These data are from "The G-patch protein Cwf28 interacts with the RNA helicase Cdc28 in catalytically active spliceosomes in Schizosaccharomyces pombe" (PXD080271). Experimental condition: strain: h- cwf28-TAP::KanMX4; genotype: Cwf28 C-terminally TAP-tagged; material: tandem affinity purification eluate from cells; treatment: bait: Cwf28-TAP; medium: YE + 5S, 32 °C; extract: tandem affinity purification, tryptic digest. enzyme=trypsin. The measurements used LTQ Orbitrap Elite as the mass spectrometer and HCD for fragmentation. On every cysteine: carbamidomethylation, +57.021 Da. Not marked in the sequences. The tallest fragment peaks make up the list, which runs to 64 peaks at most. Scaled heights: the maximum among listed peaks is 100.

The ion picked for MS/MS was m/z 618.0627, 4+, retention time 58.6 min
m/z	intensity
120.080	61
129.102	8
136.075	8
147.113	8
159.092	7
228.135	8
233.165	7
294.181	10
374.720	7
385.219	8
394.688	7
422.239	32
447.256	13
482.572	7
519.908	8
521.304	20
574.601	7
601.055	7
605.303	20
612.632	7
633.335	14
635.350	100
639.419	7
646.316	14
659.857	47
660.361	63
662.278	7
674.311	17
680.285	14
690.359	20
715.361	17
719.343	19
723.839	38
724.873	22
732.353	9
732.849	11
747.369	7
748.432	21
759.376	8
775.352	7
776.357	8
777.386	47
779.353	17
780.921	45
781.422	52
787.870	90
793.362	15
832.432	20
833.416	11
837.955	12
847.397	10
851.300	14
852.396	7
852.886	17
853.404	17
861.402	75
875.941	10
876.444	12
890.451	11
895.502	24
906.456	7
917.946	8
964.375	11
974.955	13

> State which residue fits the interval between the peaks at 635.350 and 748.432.
The spacing of 113.082 matches leucine or isoleucine (L/I), whose residue mass is 113.084.

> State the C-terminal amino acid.
It is lysine (K).

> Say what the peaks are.
120.08: imm(F) | 129.10: y1-H2O | 136.08: imm(Y) | 147.11: y1 | 228.14: internal VQ | 294.18: y2 | 374.72: y7^2 | 385.22: b3 | 394.69: b7-H2O^2 | 422.24: y4 | 521.30: y5 | 574.60: b15^3 | 605.30: b5 | 635.35: y6 | 674.31: b12^2 | 719.34: b6 | 723.84: b13^2 | 748.43: y7 | 779.35: b14-NH3^2 | 787.87: b14^2 | 832.43: y15^2 | 852.40: b15-H2O^2 | 852.89: b15-NH3^2 | 861.40: b15^2 | 875.94: y16^2 | 876.44: y16^2 M+1 | 895.50: y8 | 917.95: b16^2

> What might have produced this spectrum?
RLDYGNSGFAHEVQFINVGAFK
Chance of being right: 99%